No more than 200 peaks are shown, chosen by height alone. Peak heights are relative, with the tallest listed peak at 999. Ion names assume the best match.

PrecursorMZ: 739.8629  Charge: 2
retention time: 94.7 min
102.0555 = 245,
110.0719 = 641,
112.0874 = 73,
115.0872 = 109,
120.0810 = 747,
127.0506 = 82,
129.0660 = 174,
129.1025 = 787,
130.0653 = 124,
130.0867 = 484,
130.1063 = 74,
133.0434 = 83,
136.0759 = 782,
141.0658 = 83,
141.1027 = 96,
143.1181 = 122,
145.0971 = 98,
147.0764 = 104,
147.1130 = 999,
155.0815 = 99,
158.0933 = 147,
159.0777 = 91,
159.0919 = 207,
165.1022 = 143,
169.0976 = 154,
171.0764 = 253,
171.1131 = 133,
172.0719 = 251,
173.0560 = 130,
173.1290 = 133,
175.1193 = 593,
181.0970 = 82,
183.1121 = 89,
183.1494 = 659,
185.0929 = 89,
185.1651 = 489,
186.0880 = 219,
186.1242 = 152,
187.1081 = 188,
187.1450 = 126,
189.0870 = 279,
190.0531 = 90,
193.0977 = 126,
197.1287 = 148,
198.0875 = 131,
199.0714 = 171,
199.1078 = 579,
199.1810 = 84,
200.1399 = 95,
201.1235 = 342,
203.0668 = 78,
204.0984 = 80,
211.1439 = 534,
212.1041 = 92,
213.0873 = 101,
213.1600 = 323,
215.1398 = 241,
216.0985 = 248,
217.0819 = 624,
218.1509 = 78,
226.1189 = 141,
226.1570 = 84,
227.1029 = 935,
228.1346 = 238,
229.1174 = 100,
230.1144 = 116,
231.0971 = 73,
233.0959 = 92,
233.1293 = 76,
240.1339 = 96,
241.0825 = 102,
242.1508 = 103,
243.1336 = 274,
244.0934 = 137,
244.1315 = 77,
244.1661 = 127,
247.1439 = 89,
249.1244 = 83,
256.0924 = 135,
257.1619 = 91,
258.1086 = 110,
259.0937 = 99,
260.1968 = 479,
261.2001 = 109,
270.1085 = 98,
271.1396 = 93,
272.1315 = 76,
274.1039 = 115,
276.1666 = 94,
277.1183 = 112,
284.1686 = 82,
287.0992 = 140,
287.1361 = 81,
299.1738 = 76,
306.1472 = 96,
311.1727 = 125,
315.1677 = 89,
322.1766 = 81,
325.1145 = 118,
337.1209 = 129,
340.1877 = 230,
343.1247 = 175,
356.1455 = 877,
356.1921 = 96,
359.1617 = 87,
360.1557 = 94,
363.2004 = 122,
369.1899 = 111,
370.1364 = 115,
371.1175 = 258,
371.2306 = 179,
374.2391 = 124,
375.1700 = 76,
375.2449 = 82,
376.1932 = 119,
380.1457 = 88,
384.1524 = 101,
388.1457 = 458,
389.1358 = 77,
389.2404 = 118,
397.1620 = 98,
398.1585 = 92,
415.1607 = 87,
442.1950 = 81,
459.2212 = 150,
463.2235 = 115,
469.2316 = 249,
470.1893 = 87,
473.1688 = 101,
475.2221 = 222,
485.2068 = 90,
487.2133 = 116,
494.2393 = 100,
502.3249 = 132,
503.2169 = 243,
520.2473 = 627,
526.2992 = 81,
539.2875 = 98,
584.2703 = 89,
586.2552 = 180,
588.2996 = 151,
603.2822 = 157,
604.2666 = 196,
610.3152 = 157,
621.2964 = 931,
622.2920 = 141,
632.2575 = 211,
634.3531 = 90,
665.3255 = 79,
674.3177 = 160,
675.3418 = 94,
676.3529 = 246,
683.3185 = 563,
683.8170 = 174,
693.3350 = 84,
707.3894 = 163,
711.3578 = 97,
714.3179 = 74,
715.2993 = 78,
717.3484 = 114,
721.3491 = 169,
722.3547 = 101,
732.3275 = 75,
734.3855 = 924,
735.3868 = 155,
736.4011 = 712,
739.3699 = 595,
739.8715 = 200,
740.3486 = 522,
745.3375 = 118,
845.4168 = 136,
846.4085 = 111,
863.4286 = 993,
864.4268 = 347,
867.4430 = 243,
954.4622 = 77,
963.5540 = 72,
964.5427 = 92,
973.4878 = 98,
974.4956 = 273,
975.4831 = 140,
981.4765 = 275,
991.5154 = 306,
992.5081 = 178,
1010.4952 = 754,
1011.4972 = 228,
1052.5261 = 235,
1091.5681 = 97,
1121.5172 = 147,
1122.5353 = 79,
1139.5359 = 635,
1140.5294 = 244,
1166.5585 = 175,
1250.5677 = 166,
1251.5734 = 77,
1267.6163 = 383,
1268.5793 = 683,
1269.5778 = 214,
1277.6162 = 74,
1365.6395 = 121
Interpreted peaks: imm(E) = 102.0555; imm(R-NH3) = 112.0874; imm(F) = 120.0810; y1-NH3+ = 158.0933; y1+ = 175.1193; a2+ = 183.1494; b2+ = 211.1439; y2-NH3+ = 272.1315; b3-H2O+ = 322.1766; b3+ = 340.1877; internal PEE = 356.1455; y3+ = 376.1932; y4+ = 463.2235; b4+ = 469.2316; y5-NH3+ = 503.2169; y5+ = 520.2473; y6-H2O+ = 603.2822; y6-NH3+ = 604.2666; y6+ = 621.2964; internal PEEFE = 632.2575; y12-H2O++ = 674.3177; y12++ = 683.3185; y12++ 13C = 683.8170; y7-NH3+ = 717.3484; y7+ = 734.3855; y7+ 13C = 735.3868; b6+ = 745.3375; y8-H2O+ = 845.4168; y8-NH3+ = 846.4085; y8+ = 863.4286; y8+ 13C = 864.4268; y9+ = 1010.4952; y9+ 13C = 1011.4972; y10-H2O+ = 1121.5172; y10+ = 1139.5359; y10+ 13C = 1140.5294; y11-H2O+ = 1250.5677; y11-H2O+ 13C = 1251.5734; y11+ = 1268.5793; y11+ 13C = 1269.5778; y12+ = 1365.6395
Candidate peptides:
1. LPEEFELTGSSNR | 99%
Modified residues: none
Molecular formula: C63H99N17O24
Error: +4.3 ppm
Share of listed intensity explained: 34%
Cleavages seen: 11 of 12
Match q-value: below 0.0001
Protein match: Cnd1 domain-containing protein (evl-14, G5EC05)
Residues: 281-293
Species: Caenorhabditis elegans
Neutral mass: 1477.711 Da

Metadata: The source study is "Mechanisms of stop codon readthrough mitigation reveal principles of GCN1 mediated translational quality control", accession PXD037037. The study's record names Caenorhabditis elegans and Homo sapiens. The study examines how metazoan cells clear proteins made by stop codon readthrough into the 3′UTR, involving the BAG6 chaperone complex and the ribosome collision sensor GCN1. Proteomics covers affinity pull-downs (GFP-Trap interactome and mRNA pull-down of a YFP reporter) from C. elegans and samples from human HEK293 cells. The peptides result from digestion with trypsin. Note that the data were acquired on Q Exactive HF with HCD fragmentation.